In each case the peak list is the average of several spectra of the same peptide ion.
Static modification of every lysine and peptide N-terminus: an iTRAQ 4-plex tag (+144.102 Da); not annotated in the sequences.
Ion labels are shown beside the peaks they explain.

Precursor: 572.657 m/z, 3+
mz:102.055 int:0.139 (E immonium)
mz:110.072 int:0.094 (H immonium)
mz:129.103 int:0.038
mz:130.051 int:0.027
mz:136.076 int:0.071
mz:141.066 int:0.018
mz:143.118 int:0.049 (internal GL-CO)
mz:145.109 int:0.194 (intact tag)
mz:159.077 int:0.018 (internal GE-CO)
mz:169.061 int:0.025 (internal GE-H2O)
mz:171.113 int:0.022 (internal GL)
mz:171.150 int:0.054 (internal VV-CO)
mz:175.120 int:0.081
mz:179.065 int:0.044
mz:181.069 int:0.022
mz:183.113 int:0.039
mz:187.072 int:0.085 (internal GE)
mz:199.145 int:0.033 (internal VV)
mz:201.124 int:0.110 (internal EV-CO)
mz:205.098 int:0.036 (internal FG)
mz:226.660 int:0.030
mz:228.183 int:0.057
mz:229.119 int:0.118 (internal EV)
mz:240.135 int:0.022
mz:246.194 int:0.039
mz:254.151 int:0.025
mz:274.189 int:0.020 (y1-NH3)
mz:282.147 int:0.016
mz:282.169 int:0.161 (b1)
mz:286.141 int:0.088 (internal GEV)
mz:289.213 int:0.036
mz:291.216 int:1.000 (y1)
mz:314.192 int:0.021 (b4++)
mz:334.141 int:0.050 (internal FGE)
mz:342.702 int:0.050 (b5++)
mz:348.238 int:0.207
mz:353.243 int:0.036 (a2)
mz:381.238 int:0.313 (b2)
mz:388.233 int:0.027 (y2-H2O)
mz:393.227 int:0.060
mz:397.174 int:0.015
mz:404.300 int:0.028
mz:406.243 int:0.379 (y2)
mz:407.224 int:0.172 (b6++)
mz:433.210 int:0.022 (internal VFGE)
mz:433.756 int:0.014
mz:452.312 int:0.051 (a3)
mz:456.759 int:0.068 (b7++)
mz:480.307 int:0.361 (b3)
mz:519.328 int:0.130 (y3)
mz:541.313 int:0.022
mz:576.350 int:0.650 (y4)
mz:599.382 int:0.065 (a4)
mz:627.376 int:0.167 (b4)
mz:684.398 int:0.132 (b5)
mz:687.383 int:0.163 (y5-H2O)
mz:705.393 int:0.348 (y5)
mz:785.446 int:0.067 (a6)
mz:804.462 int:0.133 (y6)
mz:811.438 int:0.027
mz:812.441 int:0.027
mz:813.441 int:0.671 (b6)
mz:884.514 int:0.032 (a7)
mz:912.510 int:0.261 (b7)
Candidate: HVVFGEVVEGLDK
P(correct): 99%
Mods: only the fixed ones
Explained intensity: 87%
Order not fixed by the main ion series: none

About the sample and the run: Organism of origin: Plasmodium falciparum. Fragmentation technique: HCD.